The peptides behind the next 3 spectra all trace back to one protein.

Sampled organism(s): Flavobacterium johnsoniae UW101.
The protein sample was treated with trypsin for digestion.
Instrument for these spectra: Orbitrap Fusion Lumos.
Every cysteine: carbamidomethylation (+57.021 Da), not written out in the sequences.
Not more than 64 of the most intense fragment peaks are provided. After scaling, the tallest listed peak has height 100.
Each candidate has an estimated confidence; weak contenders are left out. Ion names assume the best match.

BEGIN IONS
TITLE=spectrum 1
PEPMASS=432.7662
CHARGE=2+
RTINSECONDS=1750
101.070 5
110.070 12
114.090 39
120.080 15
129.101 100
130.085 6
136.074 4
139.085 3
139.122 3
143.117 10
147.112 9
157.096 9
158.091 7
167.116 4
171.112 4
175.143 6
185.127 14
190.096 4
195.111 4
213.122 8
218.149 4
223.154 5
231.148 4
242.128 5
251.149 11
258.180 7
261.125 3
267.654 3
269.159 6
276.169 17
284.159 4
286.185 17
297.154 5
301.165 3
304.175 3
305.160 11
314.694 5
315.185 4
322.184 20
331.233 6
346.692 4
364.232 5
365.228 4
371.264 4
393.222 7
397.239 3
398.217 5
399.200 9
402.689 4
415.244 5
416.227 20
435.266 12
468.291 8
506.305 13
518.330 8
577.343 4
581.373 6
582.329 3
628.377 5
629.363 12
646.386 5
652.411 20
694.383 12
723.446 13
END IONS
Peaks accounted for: 147.112 (y1+) | 218.149 (y2+) | 331.233 (y3+) | 468.291 (y4+) | 581.373 (y5+) | 652.411 (y6+) | 723.446 (y7+) | 213.122 (b2+) | 284.159 (b3+) | 397.239 (b4+) | 267.654 (b5++) | 129.101 (y1-H2O+) | 130.085 (y1-NH3+) | 195.111 (b2-H2O+) | 114.090 (a1+) | 185.127 (a2+) | 322.184 (internal ALH) | 364.232 (internal LHL) | 393.222 (internal AALH) | 435.266 (internal ALHL) | 110.070 (H immonium)
Proposed sequence: [Acetyl]-VAALHLAK
Assignment confidence: highly likely

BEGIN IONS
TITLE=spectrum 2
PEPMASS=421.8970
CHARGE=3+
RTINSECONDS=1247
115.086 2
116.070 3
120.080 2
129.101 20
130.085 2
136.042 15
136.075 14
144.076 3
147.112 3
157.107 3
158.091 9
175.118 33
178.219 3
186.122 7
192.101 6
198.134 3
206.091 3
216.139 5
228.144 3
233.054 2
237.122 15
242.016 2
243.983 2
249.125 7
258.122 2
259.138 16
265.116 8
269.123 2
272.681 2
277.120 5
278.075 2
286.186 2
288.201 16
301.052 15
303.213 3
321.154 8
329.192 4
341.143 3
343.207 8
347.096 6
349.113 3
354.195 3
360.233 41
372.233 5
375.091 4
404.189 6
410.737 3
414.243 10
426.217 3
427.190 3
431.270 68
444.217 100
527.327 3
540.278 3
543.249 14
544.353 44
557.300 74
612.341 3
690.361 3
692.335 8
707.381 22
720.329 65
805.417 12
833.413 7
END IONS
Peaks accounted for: 175.118 (y1+) | 303.213 (y2+) | 360.233 (y3+) | 431.270 (y4+) | 216.139 (y4++) | 544.353 (y5+) | 272.681 (y5++) | 707.381 (y6+) | 354.195 (y6++) | 410.737 (y7++) | 228.144 (b2+) | 329.192 (b3+) | 444.217 (b4+) | 557.300 (b5+) | 720.329 (b6+) | 833.413 (b7+) | 157.107 (y1-H2O+) | 158.091 (y1-NH3+) | 286.186 (y2-NH3+) | 343.207 (y3-NH3+) | 414.243 (y4-NH3+) | 527.327 (y5-NH3+) | 690.361 (y6-NH3+) | 427.190 (b4-NH3+) | 540.278 (b5-NH3+) | 692.335 (a6+) | 805.417 (a7+) | 186.122 (internal GK) | 249.125 (internal LM[Dioxidation]-CO) | 277.120 (internal LM[Dioxidation])
Proposed sequence: RATDLM[Dioxidation]LAGKR
Assignment confidence: highly likely

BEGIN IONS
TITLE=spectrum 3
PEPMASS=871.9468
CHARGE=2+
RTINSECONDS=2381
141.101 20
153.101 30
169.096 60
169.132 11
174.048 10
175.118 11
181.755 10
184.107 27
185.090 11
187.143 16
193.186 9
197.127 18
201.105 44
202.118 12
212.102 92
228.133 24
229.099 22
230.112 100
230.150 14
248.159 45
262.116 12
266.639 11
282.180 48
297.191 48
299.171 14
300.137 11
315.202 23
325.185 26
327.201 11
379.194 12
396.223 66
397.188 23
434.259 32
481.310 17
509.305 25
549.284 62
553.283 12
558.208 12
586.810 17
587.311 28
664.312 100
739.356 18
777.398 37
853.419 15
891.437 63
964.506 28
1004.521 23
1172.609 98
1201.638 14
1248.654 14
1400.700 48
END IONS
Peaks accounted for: 248.159 (y2+) | 434.259 (y4+) | 549.284 (y5+) | 664.312 (y6+) | 777.398 (y7+) | 891.437 (y8+) | 1004.521 (y9+) | 1172.609 (y11+) | 586.810 (y11++) | 1400.700 (y13+) | 230.112 (b3+) | 230.150 (y2-H2O+) | 212.102 (b3-H2O+) | 325.185 (b4-H2O+) | 553.283 (b6-H2O+) | 202.118 (a3+) | 141.101 (internal PA-CO) | 169.096 (internal PA) | 201.105 (internal PM-CO) | 228.133 (internal IN) | 229.099 (internal PM) | 282.180 (internal PAI) | 299.171 (internal AIN) | 300.137 (internal MPA) | 396.223 (internal PAIN) | 397.188 (internal PMPA) | 509.305 (internal PAINI)
Proposed sequence: AGTLPMPAININ[Deamidated]DSVTK
Assignment confidence: almost certain

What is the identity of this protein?
Adenosylhomocysteinase (ahcY, A5FJK3).

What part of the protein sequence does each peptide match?
AGTLPMPAININDSVTK (176-192), RATDLMLAGKR (211-221), VAALHLAK (400-407).

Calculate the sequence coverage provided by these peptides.
The sequence coverage is 36 of 438 residues, equal to 8%.